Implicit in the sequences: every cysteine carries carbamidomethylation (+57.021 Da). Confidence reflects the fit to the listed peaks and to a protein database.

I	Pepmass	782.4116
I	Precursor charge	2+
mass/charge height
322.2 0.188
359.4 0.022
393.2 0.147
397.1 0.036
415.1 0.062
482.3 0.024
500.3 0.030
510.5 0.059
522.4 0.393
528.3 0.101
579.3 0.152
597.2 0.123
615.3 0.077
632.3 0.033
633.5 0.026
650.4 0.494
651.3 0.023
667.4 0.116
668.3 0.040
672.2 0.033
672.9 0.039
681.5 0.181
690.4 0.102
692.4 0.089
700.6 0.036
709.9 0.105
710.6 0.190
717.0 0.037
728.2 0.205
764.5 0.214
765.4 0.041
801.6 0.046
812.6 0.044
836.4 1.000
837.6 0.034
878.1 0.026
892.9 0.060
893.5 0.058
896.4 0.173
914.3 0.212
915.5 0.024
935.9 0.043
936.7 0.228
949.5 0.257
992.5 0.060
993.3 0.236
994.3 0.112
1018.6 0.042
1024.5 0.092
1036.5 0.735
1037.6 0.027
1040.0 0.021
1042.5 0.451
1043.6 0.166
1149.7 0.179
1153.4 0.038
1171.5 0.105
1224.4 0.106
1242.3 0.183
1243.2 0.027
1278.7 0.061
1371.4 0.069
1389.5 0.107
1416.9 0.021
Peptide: IATELSLWQEAFR, 99%
PTMs: none
Monoisotopic mass: 1562.8093 Da
Explained intensity: 72%
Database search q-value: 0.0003
Source protein: Eukaryotic translation initiation factor 3 subunit A (Os01g0120800, Q0JR43)
Residues: 240-252
Identified fragments: y2 +FR (322.2), y3 +A (393.2), y4 +E (522.4), y5 +Q (650.4), y6 +W (836.4), y7 +L (949.5), y8 +S (1036.5), y9 +L (1149.7), y10 +E (1278.7), y11 2+ +T (690.4), b4 (415.1), b5 +L (528.3), b6 +S (615.3), b7 +L (728.2), b8 +W (914.3), b9 +Q (1042.5), b10 +E (1171.5), b12 +AF (1389.5), y5-H2O (632.3), y8-H2O (1018.6), y11-H2O 2+ (681.5), b4-H2O (397.1), b6-H2O (597.2), b7-H2O (710.6), b8-H2O (896.4), b9-H2O (1024.5), b11-H2O (1224.4), a5 (500.3), y5 isotope (651.3), y6 isotope (837.6), y8 isotope (1037.6), b9 isotope (1043.6)

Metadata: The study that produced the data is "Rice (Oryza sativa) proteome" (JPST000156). This sample is of Oryza sativa origin. Sample conditions: material: undifferentiated cultured cells; extract: tryptic digest. The protein sample was treated with trypsin for digestion. The mass spectrometer was LTQ Orbitrap. The fragment scans are low resolution (about ±0.5 m/z).